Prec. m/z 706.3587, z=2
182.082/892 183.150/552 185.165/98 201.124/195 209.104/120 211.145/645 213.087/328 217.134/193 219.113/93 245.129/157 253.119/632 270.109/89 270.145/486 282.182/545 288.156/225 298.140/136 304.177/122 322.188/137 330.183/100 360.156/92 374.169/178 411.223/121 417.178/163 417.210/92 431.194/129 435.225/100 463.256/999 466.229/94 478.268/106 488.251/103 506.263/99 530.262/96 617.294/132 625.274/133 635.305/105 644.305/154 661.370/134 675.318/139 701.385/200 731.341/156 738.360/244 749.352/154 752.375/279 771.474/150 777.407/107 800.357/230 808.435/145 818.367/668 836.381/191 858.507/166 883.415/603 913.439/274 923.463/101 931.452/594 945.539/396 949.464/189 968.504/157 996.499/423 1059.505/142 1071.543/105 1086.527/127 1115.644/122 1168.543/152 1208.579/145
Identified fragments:
182.082  y1
253.119  y2
463.256  y4
288.156  b3
435.225  b4
506.263  b5
635.305  b6
749.352  b8
836.381  b9
949.464  b10
270.145  b3-H2O
417.210  b4-H2O
488.251  b5-H2O
617.294  b6-H2O
731.341  b8-H2O
818.367  b9-H2O
931.452  b10-H2O
478.268  a5
282.182  internal PLA
Interpretation: SSIFAEGGSLPLAY (confidence 99%)
Molecular formula: C65H98N14O21
Calculated mass: 1410.7031 Da
Explained intensity: 43%
Protein match: Coatomer subunit alpha (COP1, P53622)

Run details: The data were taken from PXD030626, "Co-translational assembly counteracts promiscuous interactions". Species sampled: Saccharomyces cerevisiae. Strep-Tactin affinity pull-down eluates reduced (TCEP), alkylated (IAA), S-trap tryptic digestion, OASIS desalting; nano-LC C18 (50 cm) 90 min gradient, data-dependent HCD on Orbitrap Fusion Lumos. Experimental condition: material: affinity pull-down eluate. The protein sample was treated with trypsin for digestion. The data come from Orbitrap Fusion Lumos. Charge deconvolution was applied to those fragments whose charge was readable.